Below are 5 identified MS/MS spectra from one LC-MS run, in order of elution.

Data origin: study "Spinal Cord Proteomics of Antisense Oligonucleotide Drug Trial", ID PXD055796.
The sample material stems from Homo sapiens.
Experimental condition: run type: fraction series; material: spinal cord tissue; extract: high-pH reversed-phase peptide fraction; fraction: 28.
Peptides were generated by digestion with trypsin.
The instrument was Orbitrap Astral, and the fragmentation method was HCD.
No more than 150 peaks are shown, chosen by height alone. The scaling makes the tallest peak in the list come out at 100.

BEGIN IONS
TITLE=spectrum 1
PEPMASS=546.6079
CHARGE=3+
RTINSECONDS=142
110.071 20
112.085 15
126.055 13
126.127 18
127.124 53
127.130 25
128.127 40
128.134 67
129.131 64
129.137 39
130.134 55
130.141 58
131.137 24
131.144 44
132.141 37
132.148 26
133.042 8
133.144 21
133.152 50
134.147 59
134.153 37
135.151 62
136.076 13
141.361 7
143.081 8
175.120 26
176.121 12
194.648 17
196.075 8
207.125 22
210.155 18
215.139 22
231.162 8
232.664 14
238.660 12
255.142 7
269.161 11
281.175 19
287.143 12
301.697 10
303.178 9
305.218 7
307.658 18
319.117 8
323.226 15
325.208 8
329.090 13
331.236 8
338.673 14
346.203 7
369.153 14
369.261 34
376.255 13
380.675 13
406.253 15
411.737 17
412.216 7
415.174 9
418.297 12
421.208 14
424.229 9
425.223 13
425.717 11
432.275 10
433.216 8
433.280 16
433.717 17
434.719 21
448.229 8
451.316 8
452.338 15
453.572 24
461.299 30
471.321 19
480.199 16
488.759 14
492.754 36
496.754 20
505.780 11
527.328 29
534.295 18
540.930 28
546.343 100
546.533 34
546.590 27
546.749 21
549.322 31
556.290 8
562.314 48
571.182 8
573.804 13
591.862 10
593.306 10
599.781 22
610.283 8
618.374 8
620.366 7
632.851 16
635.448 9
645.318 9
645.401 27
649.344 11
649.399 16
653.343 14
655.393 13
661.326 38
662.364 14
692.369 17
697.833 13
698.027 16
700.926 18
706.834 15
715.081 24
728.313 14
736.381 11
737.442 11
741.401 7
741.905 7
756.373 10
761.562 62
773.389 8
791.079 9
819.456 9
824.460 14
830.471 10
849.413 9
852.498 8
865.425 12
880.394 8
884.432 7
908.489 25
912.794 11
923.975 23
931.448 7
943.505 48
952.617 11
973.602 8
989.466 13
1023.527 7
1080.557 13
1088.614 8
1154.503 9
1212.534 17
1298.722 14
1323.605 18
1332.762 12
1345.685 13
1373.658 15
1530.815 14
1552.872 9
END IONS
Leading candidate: [TMTpro]-QESSEQEMPIR
P(correct): 0.90
Marked peaks:
- 126.127: reporter ion
- 127.124: reporter ion
- 127.130: reporter ion
- 128.127: reporter ion
- 128.134: reporter ion
- 129.131: reporter ion
- 129.137: reporter ion
- 130.134: reporter ion
- 130.141: reporter ion
- 131.137: reporter ion
- 131.144: reporter ion
- 132.141: reporter ion
- 132.148: reporter ion
- 133.144: reporter ion
- 133.152: reporter ion
- 134.147: reporter ion
- 134.153: reporter ion
- 135.151: reporter ion
- 175.120: y1
- 433.280: b1
- 540.930: prec-NH3+++
- 562.314: b2
- 649.344: b3
- 736.381: b4
- 756.373: y6-NH3
- 773.389: y6
- 865.425: b5
- 884.432: y7-H2O
- 989.466: y8

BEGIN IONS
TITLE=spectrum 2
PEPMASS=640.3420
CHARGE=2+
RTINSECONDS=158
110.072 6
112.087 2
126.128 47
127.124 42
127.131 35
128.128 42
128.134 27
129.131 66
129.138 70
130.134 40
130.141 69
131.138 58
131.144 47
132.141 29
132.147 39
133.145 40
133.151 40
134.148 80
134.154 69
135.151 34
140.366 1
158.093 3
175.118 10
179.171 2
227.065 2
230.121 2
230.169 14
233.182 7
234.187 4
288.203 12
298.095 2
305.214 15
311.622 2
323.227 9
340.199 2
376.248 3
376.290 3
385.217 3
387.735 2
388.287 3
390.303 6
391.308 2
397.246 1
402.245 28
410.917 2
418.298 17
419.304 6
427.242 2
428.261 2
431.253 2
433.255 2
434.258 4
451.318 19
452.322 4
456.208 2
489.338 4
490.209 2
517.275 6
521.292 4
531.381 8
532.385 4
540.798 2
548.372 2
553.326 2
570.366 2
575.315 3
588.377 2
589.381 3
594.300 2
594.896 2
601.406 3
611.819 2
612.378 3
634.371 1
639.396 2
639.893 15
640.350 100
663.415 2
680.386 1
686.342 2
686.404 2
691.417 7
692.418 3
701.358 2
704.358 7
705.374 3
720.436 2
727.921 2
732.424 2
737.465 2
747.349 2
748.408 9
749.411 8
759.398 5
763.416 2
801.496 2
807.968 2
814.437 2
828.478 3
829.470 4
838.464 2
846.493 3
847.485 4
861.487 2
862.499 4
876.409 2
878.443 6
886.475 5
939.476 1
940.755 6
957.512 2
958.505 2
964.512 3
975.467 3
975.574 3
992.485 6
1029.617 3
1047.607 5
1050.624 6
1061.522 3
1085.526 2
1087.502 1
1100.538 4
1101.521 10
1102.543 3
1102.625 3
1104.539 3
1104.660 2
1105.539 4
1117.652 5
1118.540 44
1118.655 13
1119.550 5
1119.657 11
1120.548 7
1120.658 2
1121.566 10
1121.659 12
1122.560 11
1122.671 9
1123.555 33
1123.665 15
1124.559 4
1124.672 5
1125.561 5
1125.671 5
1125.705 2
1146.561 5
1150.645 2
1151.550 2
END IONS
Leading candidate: [TMTpro]-SELEDNIR
P(correct): 0.99
Marked peaks:
- 112.087: immonium R-NH3
- 126.128: reporter ion
- 127.124: reporter ion
- 127.131: reporter ion
- 128.128: reporter ion
- 128.134: reporter ion
- 129.131: reporter ion
- 129.138: reporter ion
- 130.134: reporter ion
- 130.141: reporter ion
- 131.138: reporter ion
- 131.144: reporter ion
- 132.141: reporter ion
- 132.147: reporter ion
- 133.145: reporter ion
- 133.151: reporter ion
- 134.148: reporter ion
- 134.154: reporter ion
- 135.151: reporter ion
- 158.093: y1-NH3
- 175.118: y1
- 288.203: y2
- 305.214: whole tag
- 385.217: y3-NH3
- 402.245: y3
- 517.275: y4
- 521.292: b2
- 634.371: b3
- 759.398: y6
- 763.416: b4
- 878.443: b5
- 975.467: b6-NH3
- 992.485: b6

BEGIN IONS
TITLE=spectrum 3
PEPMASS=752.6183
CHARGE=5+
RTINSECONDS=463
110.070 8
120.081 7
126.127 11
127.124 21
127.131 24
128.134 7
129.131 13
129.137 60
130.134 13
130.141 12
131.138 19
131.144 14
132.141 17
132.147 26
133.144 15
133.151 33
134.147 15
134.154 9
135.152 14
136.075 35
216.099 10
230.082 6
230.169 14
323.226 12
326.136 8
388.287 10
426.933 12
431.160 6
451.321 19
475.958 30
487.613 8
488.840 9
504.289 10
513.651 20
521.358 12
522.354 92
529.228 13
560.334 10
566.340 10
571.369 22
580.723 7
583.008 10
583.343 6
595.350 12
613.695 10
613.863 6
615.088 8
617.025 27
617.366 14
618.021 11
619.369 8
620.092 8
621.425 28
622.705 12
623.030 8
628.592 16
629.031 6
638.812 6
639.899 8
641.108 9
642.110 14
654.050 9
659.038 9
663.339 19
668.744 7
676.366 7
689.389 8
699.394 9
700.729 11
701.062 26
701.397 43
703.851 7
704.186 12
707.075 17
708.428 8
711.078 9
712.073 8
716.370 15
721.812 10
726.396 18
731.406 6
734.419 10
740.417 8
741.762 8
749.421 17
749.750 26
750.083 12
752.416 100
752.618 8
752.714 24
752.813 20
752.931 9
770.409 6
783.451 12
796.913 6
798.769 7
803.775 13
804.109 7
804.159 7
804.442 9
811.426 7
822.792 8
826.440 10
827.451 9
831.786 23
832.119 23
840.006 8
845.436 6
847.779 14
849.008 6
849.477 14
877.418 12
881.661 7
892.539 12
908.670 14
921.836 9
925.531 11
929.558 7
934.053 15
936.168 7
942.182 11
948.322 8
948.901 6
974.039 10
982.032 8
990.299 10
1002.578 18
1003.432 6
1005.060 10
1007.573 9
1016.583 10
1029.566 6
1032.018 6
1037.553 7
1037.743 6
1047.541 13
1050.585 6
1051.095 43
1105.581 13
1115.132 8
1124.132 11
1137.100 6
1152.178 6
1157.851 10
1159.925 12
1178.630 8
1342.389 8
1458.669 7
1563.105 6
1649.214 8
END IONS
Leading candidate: [TMTpro]-GK[TMTpro]PIHHFLGTSTFSQYTVVDENAVAK[TMTpro]
P(correct): 0.99
Marked peaks:
- 110.070: immonium H
- 120.081: immonium F
- 126.127: reporter ion
- 127.124: reporter ion
- 127.131: reporter ion
- 128.134: reporter ion
- 129.131: reporter ion
- 129.137: reporter ion
- 130.134: reporter ion
- 130.141: reporter ion
- 131.138: reporter ion
- 131.144: reporter ion
- 132.141: reporter ion
- 132.147: reporter ion
- 133.144: reporter ion
- 133.151: reporter ion
- 134.147: reporter ion
- 134.154: reporter ion
- 135.152: reporter ion
- 136.075: immonium Y
- 426.933: b6+++
- 451.321: y1
- 475.958: b7+++
- 513.651: b8+++
- 522.354: y2
- 566.340: b10+++
- 571.369: b5++
- 595.350: b11+++
- 621.425: y3
- 629.031: b12+++
- 639.899: b6++
- 707.075: b14+++
- 749.750: b15+++
- 750.083: b15+++ isotope
- 752.618: prec^5
- 752.813: prec^5 isotope
- 840.006: b10-H2O++
- 849.008: b10++
- 892.539: b11++
- 934.053: b12-H2O++
- 942.182: b20+++
- 1007.573: b13-H2O++
- 1016.583: b13++
- 1032.018: y16++
- 1050.585: y7
- 1051.095: b14-H2O++
- 1115.132: b15-H2O++
- 1124.132: b15++

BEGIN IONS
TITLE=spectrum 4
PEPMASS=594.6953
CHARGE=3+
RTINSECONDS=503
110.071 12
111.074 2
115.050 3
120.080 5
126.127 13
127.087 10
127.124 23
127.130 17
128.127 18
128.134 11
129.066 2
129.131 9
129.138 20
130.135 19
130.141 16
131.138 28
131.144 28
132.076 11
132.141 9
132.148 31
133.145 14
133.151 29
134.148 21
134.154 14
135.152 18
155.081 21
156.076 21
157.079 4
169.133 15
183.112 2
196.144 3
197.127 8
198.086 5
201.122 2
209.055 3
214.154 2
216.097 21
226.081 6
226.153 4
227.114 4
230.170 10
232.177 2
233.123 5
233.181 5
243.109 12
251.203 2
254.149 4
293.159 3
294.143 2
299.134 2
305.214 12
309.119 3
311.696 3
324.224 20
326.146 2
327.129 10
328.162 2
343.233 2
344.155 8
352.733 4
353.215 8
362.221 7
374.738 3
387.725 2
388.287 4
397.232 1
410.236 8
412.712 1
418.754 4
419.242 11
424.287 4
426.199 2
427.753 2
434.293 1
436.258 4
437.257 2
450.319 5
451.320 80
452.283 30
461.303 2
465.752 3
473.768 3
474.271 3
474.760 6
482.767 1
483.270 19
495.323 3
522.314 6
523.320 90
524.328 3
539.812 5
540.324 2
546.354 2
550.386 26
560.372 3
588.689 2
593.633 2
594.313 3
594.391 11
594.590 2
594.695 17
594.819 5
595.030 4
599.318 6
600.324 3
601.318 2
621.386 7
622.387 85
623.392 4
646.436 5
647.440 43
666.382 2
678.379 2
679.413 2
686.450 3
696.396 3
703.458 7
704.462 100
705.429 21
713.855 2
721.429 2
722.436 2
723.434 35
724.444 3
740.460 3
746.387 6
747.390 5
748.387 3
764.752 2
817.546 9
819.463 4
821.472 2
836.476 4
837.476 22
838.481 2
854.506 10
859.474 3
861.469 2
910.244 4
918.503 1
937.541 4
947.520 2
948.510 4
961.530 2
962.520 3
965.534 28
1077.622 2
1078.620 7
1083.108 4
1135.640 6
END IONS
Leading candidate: [TMTpro]-FAVTNQIGPVK[TMTpro]
P(correct): 0.99
Marked peaks:
- 120.080: immonium F
- 126.127: reporter ion
- 127.087: int GP-CO
- 127.124: reporter ion
- 127.130: reporter ion
- 128.127: reporter ion
- 128.134: reporter ion
- 129.131: reporter ion
- 129.138: reporter ion
- 130.135: reporter ion
- 130.141: reporter ion
- 131.138: reporter ion
- 131.144: reporter ion
- 132.141: reporter ion
- 132.148: reporter ion
- 133.145: reporter ion
- 133.151: reporter ion
- 134.148: reporter ion
- 134.154: reporter ion
- 135.152: reporter ion
- 155.081: int GP
- 169.133: int PV-CO
- 183.112: int VT-H2O
- 197.127: int PV
- 198.086: int TN-H2O
- 201.122: int VT
- 216.097: int TN
- 243.109: int NQ
- 254.149: int GPV
- 305.214: whole tag
- 324.224: y3++
- 326.146: int TNQ-H2O
- 344.155: int TNQ
- 352.733: y4++
- 424.287: a1
- 434.293: y1-NH3
- 451.320: y1
- 452.283: b1
- 495.323: a2
- 523.320: b2
- 524.328: b2 isotope
- 550.386: y2
- 588.689: prec-H2O+++
- 594.695: prec+++
- 595.030: prec+++ isotope
- 622.387: b3
- 623.392: b3 isotope
- 647.440: y3
- 686.450: y4-H2O
- 704.462: y4
- 705.429: b4-H2O
- 723.434: b4
- 724.444: b4 isotope
- 817.546: y5
- 819.463: b5-H2O
- 837.476: b5
- 838.481: b5 isotope
- 937.541: a6
- 947.520: b6-H2O
- 948.510: b6-NH3
- 965.534: b6
- 1078.620: b7
- 1135.640: b8

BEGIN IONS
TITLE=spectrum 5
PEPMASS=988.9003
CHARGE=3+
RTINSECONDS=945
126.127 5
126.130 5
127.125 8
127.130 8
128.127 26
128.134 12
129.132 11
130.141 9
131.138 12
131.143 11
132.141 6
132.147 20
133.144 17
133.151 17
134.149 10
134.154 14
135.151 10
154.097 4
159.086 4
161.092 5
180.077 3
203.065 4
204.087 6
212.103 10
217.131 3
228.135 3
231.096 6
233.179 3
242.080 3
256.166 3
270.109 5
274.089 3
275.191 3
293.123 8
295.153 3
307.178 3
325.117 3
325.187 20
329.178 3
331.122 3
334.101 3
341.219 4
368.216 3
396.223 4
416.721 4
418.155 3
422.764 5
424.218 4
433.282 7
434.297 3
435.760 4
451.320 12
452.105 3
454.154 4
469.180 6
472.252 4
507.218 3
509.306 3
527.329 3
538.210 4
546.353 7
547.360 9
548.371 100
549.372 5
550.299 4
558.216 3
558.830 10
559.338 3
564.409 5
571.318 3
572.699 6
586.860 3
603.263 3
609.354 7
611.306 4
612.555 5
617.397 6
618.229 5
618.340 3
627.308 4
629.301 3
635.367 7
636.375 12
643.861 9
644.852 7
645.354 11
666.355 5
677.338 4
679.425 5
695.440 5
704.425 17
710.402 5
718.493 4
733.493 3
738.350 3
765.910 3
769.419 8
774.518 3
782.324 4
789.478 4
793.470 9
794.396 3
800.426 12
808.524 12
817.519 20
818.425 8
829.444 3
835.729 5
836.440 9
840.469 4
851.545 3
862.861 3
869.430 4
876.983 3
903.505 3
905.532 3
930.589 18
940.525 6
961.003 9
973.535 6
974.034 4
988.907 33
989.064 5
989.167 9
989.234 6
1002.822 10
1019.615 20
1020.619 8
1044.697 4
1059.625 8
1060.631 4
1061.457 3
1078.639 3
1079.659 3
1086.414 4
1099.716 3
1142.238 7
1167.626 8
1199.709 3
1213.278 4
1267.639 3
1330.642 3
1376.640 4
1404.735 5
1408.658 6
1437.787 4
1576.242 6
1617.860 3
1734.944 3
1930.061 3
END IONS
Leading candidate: [TMTpro]-QLASLLEGTSDQSVVIPNLFPK[TMTpro]
P(correct): 0.99
Marked peaks:
- 126.127: reporter ion
- 126.130: reporter ion
- 127.125: reporter ion
- 127.130: reporter ion
- 128.127: reporter ion
- 128.134: reporter ion
- 129.132: reporter ion
- 130.141: reporter ion
- 131.138: reporter ion
- 131.143: reporter ion
- 132.141: reporter ion
- 132.147: reporter ion
- 133.144: reporter ion
- 133.151: reporter ion
- 134.149: reporter ion
- 134.154: reporter ion
- 135.151: reporter ion
- 325.187: int IPN
- 331.122: int SDQ
- 418.155: int SDQS
- 434.297: y1-NH3
- 451.320: y1
- 472.252: int PNLF
- 546.353: b2
- 548.371: y2
- 549.372: y2 isotope
- 617.397: b3
- 695.440: y3
- 704.425: b4
- 808.524: y4
- 817.519: b5
- 905.532: y5-NH3
- 930.589: b6
- 1019.615: y6
- 1020.619: y6 isotope
- 1059.625: b7
- 1060.631: b7 isotope
- 1199.709: b9-H2O